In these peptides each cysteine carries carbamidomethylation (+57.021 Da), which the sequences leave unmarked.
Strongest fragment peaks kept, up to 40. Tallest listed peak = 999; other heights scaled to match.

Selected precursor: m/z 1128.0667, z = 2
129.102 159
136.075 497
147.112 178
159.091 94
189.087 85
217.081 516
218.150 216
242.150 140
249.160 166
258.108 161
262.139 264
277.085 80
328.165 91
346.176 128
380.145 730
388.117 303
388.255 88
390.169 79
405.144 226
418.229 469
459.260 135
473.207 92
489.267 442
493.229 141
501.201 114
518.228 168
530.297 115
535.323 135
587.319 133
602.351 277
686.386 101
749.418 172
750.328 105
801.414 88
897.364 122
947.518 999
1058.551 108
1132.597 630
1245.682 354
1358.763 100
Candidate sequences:
#1 SEYIQEM(ox)IIGQPTFLAGVDK (0.99)
Modified residues: oxidation on M7; Calculated monoisotopic mass: 2254.1191 Da; Share of listed intensity explained: 85%; Bonds covered: 14 of 19; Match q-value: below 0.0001; Order not shown by the fragments: S1-E2, Q5-E6, G10-Q11, P12-T13, G17-V18
Annotation: 129.102 is y1-H2O, 136.075 is imm Y, 147.112 is y1, 189.087 is a2, 217.081 is b2, 242.150 is int(IQ), 258.108 is int(QE), 262.139 is y2, 277.085 is int(EM(ox)), 328.165 is int(PTF-H2O), 346.176 is int(PTF), 380.145 is b3, 390.169 is int(EM(ox)I), 405.144 is int(QEM(ox)), 418.229 is y4, 459.260 is int(PTFL), 489.267 is y5, 493.229 is b4, 518.228 is int(IQEM(ox)), 530.297 is int(PTFLA), 587.319 is int(PTFLAG), 602.351 is y6, 749.418 is y7, 750.328 is b6, 897.364 is b7, 947.518 is y9, 1058.551 is y10-NH3, 1132.597 is y11, 1245.682 is y12, 1358.763 is y13

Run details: Species of origin: Prevotella intermedia ATCC 25611 = DSM 20706. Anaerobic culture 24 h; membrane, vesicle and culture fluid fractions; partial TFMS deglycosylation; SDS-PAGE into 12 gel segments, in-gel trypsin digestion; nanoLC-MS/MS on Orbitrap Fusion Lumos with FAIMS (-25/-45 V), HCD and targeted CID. Sample details: strain: ATCC 25611; medium: brain-heart infusion and tryptic soy broth with hemin, vitamin K and cysteine; time: 24 h growth. The enzyme used for digestion was trypsin. The mass spectrometer used for acquisition was Orbitrap Fusion Lumos.